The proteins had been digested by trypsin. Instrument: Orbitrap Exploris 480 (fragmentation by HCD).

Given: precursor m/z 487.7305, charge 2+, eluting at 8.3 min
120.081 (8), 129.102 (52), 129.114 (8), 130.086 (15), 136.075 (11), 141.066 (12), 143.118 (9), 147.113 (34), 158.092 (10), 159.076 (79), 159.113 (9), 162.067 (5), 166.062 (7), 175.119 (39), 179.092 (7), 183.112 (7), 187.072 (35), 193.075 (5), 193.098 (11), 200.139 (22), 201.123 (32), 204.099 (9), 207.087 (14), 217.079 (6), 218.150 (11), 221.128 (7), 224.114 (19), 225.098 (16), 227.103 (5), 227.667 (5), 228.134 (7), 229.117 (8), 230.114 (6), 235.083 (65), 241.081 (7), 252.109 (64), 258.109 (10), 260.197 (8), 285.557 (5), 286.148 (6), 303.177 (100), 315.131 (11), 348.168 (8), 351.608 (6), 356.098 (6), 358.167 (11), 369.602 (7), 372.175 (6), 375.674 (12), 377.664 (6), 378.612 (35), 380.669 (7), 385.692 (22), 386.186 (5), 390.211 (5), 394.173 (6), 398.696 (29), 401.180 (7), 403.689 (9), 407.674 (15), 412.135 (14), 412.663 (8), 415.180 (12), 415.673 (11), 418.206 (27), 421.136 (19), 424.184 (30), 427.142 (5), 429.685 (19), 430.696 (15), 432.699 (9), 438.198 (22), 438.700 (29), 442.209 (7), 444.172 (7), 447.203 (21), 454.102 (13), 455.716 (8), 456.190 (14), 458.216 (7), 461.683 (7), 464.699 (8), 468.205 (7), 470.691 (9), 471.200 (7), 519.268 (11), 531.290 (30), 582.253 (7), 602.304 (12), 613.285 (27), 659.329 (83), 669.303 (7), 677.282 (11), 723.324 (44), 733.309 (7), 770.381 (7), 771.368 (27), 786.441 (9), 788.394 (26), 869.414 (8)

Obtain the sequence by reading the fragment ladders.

Since the precursor at m/z 487.7305 has charge 2+, its neutral mass is 973.446 Da.

y series, C-terminal residue first, counted from water plus a proton (19.018):
y1 175.119: +156.101 = R
y2 303.177: +128.058 = Q
y3 418.206: +115.029 = D
y4 531.290: +113.084 = L/I
y6 788.394: +257.104 = tentatively A + W, or E + Q, order unknown
The whole peptide (MH+) lies 186.06 above the last y ion, matching tentatively W, or A + D, or E + G, order unknown

Take a proton (1.007) as the start and read the b series from the N-terminus:
b? 187.072: +186.065 = tentatively W, or A + D, or E + G, order unknown
b? 315.131: +128.059 = Q
b? 444.172: +129.041 = E

So far the sequence reads [186.065]QELDQR, with masses in place of the unread parts. Mass does not tell L from I, so L stands for either.

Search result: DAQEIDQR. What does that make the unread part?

DA accounts for the 186.065 gap (calc. 186.064).
Peptide mass: 973.446 Da (calculated).

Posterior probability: 99%
Fragment ions: 129.114 = Imm-R | 158.092 = y1-NH3 | 159.076 = a2 | 175.119 = y1 | 187.072 = b2 | 286.148 = y2-NH3 | 303.177 = y2 | 315.131 = b3 | 385.692 = y6-H2O^2 | 386.186 = y6-NH3^2 | 401.180 = y3-NH3 | 418.206 = y3 | 427.142 = b4-NH3 | 444.172 = b4 | 531.290 = y4 | 770.381 = y6-H2O | 771.368 = y6-NH3 | 788.394 = y6